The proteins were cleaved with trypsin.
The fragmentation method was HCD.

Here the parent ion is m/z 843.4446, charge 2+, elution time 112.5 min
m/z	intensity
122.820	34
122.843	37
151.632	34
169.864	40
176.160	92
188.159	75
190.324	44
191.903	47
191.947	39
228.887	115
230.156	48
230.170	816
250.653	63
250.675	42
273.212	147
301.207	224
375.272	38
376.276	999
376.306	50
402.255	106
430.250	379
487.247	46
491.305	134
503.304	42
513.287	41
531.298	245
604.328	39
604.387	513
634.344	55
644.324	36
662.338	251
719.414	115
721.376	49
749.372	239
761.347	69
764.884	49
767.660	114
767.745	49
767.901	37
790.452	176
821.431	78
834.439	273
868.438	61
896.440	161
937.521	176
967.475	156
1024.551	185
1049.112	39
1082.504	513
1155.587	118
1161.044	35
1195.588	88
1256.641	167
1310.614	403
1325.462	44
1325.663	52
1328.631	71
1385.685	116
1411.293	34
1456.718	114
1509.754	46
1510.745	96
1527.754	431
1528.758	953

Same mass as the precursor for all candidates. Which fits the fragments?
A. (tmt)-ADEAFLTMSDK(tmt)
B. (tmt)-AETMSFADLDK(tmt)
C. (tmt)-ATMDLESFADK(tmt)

B, peptide (tmt)-AETMSFADLDK(tmt). The counts of b and y ions that match are 6 for A, 20 for B and 7 for C.

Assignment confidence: 99%
Assigned peaks:
- whole tag, 230.17
- a1+, 273.21
- b1+, 301.21
- y1+, 376.28
- a2+, 402.26
- b2+, 430.25
- y2+, 491.31
- a3+, 503.30
- b3-H2O+, 513.29
- b3+, 531.30
- y3+, 604.39
- a4+, 634.34
- b4-H2O+, 644.32
- b4+, 662.34
- y4+, 719.41
- a5+, 721.38
- b5+, 749.37
- y5+, 790.45
- p-H2O++, 834.44
- b6+, 896.44
- y6+, 937.52
- b7+, 967.48
- y7+, 1024.55
- b8+, 1082.50
- y8+, 1155.59
- b9+, 1195.59
- y9+, 1256.64
- b10+, 1310.61
- y10+, 1385.69